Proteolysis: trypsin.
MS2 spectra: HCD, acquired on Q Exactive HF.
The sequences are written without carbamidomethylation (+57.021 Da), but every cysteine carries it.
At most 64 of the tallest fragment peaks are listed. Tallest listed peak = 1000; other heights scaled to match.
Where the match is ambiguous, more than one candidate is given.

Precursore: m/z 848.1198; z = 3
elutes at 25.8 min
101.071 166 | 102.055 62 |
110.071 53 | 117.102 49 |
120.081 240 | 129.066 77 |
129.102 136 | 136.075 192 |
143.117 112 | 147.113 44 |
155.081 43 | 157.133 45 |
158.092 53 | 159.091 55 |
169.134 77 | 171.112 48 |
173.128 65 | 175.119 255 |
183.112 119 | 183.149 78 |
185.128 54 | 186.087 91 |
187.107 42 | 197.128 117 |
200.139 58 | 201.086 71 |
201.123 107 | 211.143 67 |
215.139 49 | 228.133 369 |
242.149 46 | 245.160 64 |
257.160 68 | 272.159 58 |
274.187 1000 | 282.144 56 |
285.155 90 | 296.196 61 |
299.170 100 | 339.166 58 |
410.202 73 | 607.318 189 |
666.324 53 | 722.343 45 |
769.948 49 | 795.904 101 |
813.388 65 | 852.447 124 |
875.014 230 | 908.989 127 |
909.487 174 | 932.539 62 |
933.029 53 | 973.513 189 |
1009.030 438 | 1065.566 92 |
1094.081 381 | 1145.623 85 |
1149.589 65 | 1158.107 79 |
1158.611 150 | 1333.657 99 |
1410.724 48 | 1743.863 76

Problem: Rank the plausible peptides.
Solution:
- GAVQGIAELITRPGLMNVDFADVR (confident, 99%)

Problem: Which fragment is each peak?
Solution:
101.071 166 [a2] | 102.055 62 [immonium E] |
110.071 53 [?] | 117.102 49 [?] |
120.081 240 [immonium F] | 129.066 77 [b2] |
129.102 136 [?] | 136.075 192 [?] |
143.117 112 [int AV-CO] | 147.113 44 [?] |
155.081 43 [int PG] | 157.133 45 [int IA-CO] |
158.092 53 [y1-NH3] | 159.091 55 [?] |
169.134 77 [?] | 171.112 48 [int AV] |
173.128 65 [?] | 175.119 255 [y1] |
183.112 119 [?] | 183.149 78 [?] |
185.128 54 [int IA] | 186.087 91 [int QG] |
187.107 42 [?] | 197.128 117 [int IT-H2O] |
200.139 58 [a3] | 201.086 71 [int AE] |
201.123 107 [?] | 211.143 67 [?] |
215.139 49 [int IT] | 228.133 369 [b3] |
242.149 46 [int GIA] | 245.160 64 [?] |
257.160 68 [y2-NH3] | 272.159 58 [?] |
274.187 1000 [y2] | 282.144 56 [?] |
285.155 90 [int VQG] | 296.196 61 [?] |
299.170 100 [int AVQ] | 339.166 58 [b4-NH3] |
410.202 73 [?] | 607.318 189 [y5] |
666.324 53 [?] | 722.343 45 [y6] |
769.948 49 [?] | 795.904 101 [y14^2] |
813.388 65 [?] | 852.447 124 [y15^2] |
875.014 230 [?] | 908.989 127 [y16^2] |
909.487 174 [y16^2 13C] | 932.539 62 [?] |
933.029 53 [?] | 973.513 189 [y17^2] |
1009.030 438 [y18^2] | 1065.566 92 [y19^2] |
1094.081 381 [y20^2] | 1145.623 85 [?] |
1149.589 65 [y21-NH3^2] | 1158.107 79 [y21^2] |
1158.611 150 [y21^2 13C] | 1333.657 99 [y12] |
1410.724 48 [?] | 1743.863 76 [?]